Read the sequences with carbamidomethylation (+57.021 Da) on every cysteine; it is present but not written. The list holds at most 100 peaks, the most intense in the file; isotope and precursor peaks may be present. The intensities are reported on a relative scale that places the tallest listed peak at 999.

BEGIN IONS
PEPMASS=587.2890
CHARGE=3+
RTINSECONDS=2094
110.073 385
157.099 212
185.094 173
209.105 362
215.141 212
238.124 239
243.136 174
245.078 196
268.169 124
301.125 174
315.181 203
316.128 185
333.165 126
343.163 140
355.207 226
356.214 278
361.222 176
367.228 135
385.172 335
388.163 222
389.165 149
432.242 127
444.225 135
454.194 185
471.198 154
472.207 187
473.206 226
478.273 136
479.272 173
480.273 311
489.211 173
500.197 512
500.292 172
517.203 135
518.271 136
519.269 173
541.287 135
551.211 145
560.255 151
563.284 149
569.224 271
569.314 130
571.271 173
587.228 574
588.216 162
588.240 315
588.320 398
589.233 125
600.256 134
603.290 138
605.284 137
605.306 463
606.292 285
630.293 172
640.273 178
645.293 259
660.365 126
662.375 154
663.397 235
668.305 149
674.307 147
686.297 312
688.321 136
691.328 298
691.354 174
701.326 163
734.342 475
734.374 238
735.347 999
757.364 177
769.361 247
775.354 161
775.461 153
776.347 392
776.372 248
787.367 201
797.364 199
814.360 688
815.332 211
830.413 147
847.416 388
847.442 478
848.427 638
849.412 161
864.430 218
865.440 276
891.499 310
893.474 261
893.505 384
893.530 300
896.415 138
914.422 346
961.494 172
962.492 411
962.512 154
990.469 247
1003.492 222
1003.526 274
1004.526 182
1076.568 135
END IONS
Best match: SPSAEDVAGVLESYHAK, probability 99%
Elemental formula: C76H118N20O28 | Monoisotopic mass: 1758.8424 Da | Precursor error: +1.5 ppm | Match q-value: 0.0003 | Taxon: Mus musculus | Measured neutral mass: 1758.845 Da | Residues whose order the peaks leave open: S1-P2, S3-A4, D6-V7, H15-K17
Annotated peaks:
mz,ion
814.360,b9
500.197,int(PSAED)
847.442,y7
734.342,y6
605.306,y5
110.073,imm(H)
385.172,int(PSAE)
686.297,b7
1003.526,y9
569.224,b6-H2O
355.207,y3
388.163,int(SYH)
157.099,a2
472.207,b5
454.194,b5-H2O
1004.526,y9 13C
185.094,b2
830.413,y7-NH3
343.163,b4
518.271,y4
517.203,int(ESYH)

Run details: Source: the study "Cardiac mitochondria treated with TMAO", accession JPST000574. Source organism: Mus musculus. Sample conditions: run type: fraction series; material: cardiac mitochondria; extract: SDS-PAGE in-gel tryptic digest. Protein digestion was performed with trypsin. Spectrometer: TripleTOF 5600.